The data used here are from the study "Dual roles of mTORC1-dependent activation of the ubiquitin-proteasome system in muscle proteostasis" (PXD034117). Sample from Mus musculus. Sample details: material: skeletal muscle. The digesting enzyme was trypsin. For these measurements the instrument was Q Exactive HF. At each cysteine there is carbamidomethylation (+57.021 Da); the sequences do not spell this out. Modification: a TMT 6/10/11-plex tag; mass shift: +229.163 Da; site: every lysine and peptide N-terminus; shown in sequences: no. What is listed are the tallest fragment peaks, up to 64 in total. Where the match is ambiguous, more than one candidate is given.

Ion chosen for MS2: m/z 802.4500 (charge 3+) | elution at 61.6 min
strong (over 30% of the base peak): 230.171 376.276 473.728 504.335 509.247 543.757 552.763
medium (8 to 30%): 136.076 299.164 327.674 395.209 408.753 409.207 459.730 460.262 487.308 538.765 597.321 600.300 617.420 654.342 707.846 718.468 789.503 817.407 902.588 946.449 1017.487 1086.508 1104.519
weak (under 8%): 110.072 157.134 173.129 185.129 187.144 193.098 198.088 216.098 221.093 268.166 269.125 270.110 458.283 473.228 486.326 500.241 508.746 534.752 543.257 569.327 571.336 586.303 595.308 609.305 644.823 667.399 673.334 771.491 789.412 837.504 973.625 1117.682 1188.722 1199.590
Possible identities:
1. TEHGYEASIAGSAIATLQK 0.90
Mass error: +11.5 ppm | Intensity explained: 86% | Backbone bonds with an ion: 17 of 18 | Protein's organism: Mus musculus
Assigned peaks:
y1: 376.276
y2: 504.335
y3: 617.420
y4: 718.468
y5: 789.503
y6: 902.588
y7: 973.625
y9: 1117.682
y10: 1188.722
b2: 460.262
b3: 597.321
b3 2+: 299.164
b4: 654.342
b4 2+: 327.674
b5: 817.407
b5 2+: 409.207
b6: 946.449
b6 2+: 473.728
b7: 1017.487
b7 2+: 509.247
b8: 1104.519
b8 2+: 552.763
b9 2+: 609.305
b10 2+: 644.823
b11 2+: 673.334
y2-H2O: 486.326
y5-H2O: 771.491
b7-H2O 2+: 500.241
b8-H2O: 1086.508
b8-H2O 2+: 543.757
b9-H2O: 1199.590
b9-H2O 2+: 600.300
b12-H2O 2+: 707.846
a3: 569.327
a5: 789.412
int. IA-CO: 157.134
int. IA: 185.129
int. GY-CO: 193.098
int. AGS-H2O: 198.088
int. AGS: 216.098
int. GY: 221.093
imm H: 110.072
imm Y: 136.076
tag ion: 230.171